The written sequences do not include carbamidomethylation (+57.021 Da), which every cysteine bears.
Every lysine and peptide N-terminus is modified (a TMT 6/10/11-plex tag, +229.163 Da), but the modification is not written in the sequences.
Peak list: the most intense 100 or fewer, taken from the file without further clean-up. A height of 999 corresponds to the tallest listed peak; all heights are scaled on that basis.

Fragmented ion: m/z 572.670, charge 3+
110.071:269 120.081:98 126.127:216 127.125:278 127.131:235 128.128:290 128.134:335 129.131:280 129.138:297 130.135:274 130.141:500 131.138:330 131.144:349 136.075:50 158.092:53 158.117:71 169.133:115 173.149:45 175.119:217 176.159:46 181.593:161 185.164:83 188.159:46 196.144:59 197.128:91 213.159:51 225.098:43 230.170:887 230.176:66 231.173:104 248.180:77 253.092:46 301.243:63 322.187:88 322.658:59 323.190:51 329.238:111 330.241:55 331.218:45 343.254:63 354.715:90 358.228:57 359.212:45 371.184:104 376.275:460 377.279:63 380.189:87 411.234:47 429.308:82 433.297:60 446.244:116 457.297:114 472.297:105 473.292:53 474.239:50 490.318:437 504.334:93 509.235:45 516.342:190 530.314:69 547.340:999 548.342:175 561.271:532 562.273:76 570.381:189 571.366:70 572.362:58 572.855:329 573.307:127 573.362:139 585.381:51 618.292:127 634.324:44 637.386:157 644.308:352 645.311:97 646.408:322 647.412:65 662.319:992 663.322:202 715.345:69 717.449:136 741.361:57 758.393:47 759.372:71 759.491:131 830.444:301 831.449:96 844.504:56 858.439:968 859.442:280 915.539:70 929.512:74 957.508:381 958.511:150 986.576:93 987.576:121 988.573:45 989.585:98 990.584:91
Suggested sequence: TDDTPVVLVGNK, 0.99
Modifications: only the fixed ones
Calculated mass: 1714.9871 Da
Cleavages seen: 11 of 11
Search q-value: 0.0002
Neutral mass: 1714.988 Da
Peak assignments: {"126.127": "reporter", "127.125": "reporter", "127.131": "reporter", "128.128": "reporter", "128.134": "reporter", "129.131": "reporter", "129.138": "reporter", "130.135": "reporter", "130.141": "reporter", "131.138": "reporter", "131.144": "reporter", "169.133": "PV-CO internal", "185.164": "VL-CO internal", "197.128": "PV internal", "213.159": "VL internal", "230.170": "intact tag", "231.173": "intact tag iso1", "331.218": "b1", "376.275": "y1", "377.279": "y1 iso1", "446.244": "b2", "473.292": "y2-NH3", "490.318": "y2", "530.314": "y3-NH3", "547.340": "y3", "548.342": "y3 iso1", "561.271": "b3", "562.273": "b3 iso1", "634.324": "a4", "644.308": "b4-H2O", "645.311": "b4-H2O iso1", "646.408": "y4", "647.412": "y4 iso1", "662.319": "b4", "663.322": "b4 iso1", "741.361": "b5-H2O", "759.372": "b5", "759.491": "y5", "830.444": "a6", "831.449": "a6 iso1", "858.439": "b6", "859.442": "b6 iso1", "929.512": "a7", "957.508": "b7", "958.511": "b7 iso1"}

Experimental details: The sample comes from Sus scrofa domesticus. The digest was prepared with trypsin. The mass spectrometer used was Orbitrap Fusion Lumos, with HCD as the fragmentation method.